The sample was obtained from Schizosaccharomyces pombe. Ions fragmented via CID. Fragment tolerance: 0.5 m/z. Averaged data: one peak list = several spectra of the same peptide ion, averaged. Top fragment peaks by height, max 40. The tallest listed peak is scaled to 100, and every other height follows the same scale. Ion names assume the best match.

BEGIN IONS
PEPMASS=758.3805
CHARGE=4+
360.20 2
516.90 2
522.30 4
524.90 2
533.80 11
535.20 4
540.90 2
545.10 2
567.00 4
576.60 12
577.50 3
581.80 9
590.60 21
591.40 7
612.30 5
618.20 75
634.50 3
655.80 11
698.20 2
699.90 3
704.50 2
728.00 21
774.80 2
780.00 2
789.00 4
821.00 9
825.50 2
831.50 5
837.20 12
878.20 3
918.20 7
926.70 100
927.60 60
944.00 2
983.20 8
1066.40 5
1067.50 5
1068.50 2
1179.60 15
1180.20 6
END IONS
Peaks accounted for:
728.00: y13²⁺
821.00: y14²⁺ +W
878.20: y15²⁺ +N
926.70: y16²⁺ +P
618.20: y16³⁺
983.20: y17²⁺ +L
655.80: y17³⁺
837.20: y22³⁺
522.30: b5
533.80: b10²⁺
1179.60: b11 +L
590.60: b11²⁺
789.00: b14²⁺ +PNW
780.00: b14-H2O²⁺
Rank 1: VTHALPFDGQLPNWGEPQIAGNKPC[Carbamidomethyl]QR (high, 90%)
Mods: carbamidomethylation on C25
Elemental formula: C134H204N40O39S